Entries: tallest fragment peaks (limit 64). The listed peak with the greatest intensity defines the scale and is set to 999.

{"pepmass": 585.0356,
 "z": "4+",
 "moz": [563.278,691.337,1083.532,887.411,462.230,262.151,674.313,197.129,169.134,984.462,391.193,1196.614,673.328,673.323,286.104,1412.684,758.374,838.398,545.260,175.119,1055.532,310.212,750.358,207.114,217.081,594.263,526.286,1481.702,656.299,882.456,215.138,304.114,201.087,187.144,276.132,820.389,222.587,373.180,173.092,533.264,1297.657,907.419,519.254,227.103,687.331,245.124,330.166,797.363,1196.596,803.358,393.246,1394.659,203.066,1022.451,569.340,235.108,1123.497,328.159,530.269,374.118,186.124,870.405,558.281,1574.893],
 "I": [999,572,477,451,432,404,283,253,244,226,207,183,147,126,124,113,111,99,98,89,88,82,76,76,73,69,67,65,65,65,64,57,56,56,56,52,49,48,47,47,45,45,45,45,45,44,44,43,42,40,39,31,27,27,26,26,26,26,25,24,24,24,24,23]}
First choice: [Carbamidomethyl]-KKDEEAEPVLTDSFQTAESR
Chance of being right: 65%
Other contenders: K[Carbamidomethyl]KDEEAEPVLTDSFQTAESR (prob. 15%); something unlisted (prob. 20%)
Observed mass: 2336.113 Da
Fragment matches under the best match:
175.119	y1
262.151	y2
391.193	y3
462.230	y4
563.278	y5
691.337	y6
838.398	y7
186.124	b1
687.331	b5
758.374	b6
887.411	b7
984.462	b8
1083.532	b9
1196.614	b10
1297.657	b11
1412.684	b12
750.358	b13^2+
245.124	y2-17
373.180	y3-18
673.328	y6-18
674.313	y6-17
820.389	y7-18
907.419	y8-18
1022.451	y9-18
1123.497	y10-18
533.264	b9-18^2+
1481.702	b13-18
1055.532	a9
169.134	int(PV-28)
173.092	int(TA)
187.144	int(LT-28)
197.129	int(PV)
201.087	int(EA)
203.066	int(DS)
207.114	int(SF-28)
215.138	int(LT)
217.081	int(TD)
227.103	int(EP)
235.108	int(SF)
276.132	int(FQ)
286.104	int(TDS-18)
304.114	int(TDS)
310.212	int(PVL)
330.166	int(LTD)
374.118	int(DEE)
526.286	int(PVLTD)

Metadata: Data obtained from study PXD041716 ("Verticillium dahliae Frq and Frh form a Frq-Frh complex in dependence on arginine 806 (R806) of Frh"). Species of origin: Verticillium dahliae JR2. The sample: strain: JR2; material: mycelium; medium: simulated xylem medium; time: 2 days; extract: GFP pull-down eluate. The digestion used trypsin. Data acquired on Q Exactive HF. Multiply charged fragments may be listed at their singly charged m/z, since the data were charge-deconvoluted.